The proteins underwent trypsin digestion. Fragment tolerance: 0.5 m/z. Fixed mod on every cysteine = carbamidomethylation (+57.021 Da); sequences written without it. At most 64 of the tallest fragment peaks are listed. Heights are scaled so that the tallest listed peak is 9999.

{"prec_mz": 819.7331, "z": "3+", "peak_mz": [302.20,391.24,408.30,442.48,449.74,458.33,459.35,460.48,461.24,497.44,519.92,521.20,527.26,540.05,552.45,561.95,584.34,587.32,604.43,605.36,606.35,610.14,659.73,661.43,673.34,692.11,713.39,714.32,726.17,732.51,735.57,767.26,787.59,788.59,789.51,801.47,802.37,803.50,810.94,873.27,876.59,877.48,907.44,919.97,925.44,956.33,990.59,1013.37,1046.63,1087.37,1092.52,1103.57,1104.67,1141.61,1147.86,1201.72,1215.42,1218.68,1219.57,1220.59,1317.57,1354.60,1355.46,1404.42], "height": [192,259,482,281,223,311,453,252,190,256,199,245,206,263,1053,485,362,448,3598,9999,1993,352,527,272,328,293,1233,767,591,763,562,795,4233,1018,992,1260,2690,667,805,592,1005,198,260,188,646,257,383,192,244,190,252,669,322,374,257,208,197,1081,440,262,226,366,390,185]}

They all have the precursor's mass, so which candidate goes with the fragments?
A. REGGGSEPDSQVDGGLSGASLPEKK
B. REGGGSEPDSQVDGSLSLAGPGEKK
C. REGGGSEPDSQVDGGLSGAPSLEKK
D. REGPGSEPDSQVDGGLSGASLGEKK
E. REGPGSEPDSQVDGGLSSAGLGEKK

Best fit: D
Tally of matched b and y ions: 3 for A, 2 for B, 5 for C, 19 for D and 17 for E.

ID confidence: 99%
Peaks accounted for:
661.43 y6
732.51 y7
789.51 y8
876.59 y9
1046.63 y11
1103.57 y12
552.45 y12^2
1218.68 y13
497.44 b5
584.34 b6
713.39 b7
925.44 b9
1354.60 b13
907.44 b9-H2O
877.48 y9+i
1104.67 y12+i
1219.57 y13+i
1355.46 b13+i